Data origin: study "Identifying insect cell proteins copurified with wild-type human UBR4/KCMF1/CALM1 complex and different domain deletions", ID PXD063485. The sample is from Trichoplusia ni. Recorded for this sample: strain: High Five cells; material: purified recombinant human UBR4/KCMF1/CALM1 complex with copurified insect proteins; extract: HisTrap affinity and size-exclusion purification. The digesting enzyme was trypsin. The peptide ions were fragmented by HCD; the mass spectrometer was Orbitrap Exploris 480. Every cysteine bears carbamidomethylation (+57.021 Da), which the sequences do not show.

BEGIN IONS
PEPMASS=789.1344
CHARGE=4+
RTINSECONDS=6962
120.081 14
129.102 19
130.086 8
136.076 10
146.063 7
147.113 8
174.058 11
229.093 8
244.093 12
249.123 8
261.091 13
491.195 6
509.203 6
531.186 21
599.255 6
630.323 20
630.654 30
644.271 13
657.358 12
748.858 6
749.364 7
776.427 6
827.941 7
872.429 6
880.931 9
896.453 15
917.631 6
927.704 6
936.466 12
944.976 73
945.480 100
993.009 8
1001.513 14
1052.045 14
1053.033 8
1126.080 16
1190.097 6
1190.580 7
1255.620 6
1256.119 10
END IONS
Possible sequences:
  [Acetyl]-MENNIMEFTLPPAPRGLCFDRNDFVK 0.90
Theoretical neutral mass: 3152.4882 Da
Precursor error: +6.4 ppm
Share of listed intensity explained: 79%
Backbone bonds with an ion: 9 of 25
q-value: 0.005
Stretches of unproven order: E2-N4, E7-F8, P12-V25
Ion assignments: {"147.113": "y1", "896.453": "y15 2+", "944.976": "y16 2+", "630.323": "y16 3+", "1001.513": "y17 2+", "1052.045": "y18 2+", "1190.097": "y20 2+", "1255.620": "y21 2+", "174.058": "b1", "531.186": "b4", "644.271": "b5", "129.102": "y1-H2O", "130.086": "y1-NH3", "936.466": "y16-NH3 2+", "993.009": "y17-NH3 2+", "146.063": "a1", "229.093": "internal NN", "244.093": "internal EN", "249.123": "internal FT", "261.091": "internal ME", "509.203": "internal MEFT", "120.081": "F immonium", "630.654": "y16 3+ M+1", "945.480": "y16 2+ M+1", "1256.119": "y21 2+ M+1"}